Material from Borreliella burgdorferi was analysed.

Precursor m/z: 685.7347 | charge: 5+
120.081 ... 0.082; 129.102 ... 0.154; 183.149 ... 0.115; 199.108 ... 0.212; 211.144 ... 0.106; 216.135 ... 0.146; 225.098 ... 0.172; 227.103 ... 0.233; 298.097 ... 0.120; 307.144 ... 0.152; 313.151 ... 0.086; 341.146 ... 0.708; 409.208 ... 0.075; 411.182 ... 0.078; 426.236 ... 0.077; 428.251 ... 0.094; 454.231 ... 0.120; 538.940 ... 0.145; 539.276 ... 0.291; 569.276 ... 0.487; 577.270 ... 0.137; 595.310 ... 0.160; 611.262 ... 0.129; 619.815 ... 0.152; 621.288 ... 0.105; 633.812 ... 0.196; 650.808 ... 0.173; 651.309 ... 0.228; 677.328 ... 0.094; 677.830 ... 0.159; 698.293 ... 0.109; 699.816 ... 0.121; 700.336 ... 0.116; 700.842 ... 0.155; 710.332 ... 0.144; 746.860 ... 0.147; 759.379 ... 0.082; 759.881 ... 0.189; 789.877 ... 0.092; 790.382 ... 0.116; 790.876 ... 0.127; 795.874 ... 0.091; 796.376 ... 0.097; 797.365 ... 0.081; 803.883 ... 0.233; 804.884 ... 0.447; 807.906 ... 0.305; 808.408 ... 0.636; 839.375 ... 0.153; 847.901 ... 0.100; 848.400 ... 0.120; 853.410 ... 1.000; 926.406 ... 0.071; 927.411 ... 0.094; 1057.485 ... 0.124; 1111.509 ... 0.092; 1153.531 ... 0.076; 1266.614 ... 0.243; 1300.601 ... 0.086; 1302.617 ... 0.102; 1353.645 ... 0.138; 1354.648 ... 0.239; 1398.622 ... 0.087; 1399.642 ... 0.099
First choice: none found